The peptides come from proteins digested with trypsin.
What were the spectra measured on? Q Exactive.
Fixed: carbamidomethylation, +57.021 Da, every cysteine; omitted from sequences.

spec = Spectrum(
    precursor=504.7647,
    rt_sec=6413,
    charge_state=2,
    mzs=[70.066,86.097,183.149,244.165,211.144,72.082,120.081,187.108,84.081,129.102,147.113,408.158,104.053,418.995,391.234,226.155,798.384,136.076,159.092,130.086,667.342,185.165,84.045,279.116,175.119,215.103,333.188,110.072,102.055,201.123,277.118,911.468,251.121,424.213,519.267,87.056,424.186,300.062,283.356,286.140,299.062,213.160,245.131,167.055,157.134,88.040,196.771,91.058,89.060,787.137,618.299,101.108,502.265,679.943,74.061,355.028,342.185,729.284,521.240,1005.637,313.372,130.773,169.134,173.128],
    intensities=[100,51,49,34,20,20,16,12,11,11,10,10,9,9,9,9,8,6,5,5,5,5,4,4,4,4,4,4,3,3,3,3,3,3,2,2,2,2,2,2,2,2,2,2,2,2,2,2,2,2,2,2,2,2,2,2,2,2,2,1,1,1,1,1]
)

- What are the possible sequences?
  PLMFEFPK, 99%

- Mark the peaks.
  Imm-P: 70.07
Imm-L/I: 86.10
a2+: 183.15
y2+: 244.17
b2+: 211.14
Imm-F: 120.08
Imm-K-NH3: 84.08
y1-H2O+: 129.10
y1+: 147.11
MFE internal: 408.16
Imm-M: 104.05
y3+: 391.23
y2-H2O+: 226.16
y6+: 798.38
y1-NH3+: 130.09
y5+: 667.34
Imm-E-H2O: 84.05
MF internal: 279.12
Imm-E: 102.06
FE internal: 277.12
y7+: 911.47
MF-CO internal: 251.12
FEF internal: 424.19
LM internal: 245.13
b5+: 618.30
Imm-K: 101.11
y4-H2O+: 502.27
b3+: 342.19
LMFE internal: 521.24

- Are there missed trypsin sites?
  Zero.

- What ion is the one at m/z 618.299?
  The ion at m/z 618.299 is b5+, corresponding to the first 5 residues (PLMFE), charge 1+.